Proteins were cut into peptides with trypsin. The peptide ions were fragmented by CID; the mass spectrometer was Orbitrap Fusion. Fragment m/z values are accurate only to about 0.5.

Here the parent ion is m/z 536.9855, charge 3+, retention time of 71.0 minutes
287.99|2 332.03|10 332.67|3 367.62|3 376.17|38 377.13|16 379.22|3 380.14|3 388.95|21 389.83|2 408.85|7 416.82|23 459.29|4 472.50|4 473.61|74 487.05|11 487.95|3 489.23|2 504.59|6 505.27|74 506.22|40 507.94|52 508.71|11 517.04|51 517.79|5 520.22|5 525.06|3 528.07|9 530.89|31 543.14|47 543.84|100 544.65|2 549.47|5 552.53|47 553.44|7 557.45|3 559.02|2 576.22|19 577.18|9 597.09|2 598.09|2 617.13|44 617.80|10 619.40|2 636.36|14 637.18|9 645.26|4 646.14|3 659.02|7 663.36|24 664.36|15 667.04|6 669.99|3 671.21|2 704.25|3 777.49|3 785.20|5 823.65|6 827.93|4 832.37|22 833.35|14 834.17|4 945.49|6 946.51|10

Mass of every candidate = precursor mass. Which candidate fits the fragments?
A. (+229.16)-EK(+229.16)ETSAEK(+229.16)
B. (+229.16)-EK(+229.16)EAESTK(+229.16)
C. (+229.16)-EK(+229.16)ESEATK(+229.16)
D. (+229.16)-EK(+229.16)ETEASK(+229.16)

Option A.

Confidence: good
Assigned peaks:
m/z 332.03: y4++
m/z 376.17: y1+
m/z 473.61: b4++
m/z 505.27: y2+
m/z 517.04: b5++
m/z 530.89: prec-H2O+++
m/z 543.84: b6-H2O++
m/z 552.53: b6++
m/z 576.22: y3+
m/z 577.18: y3+ M+1
m/z 617.80: b7++
m/z 663.36: y4+
m/z 946.51: b4+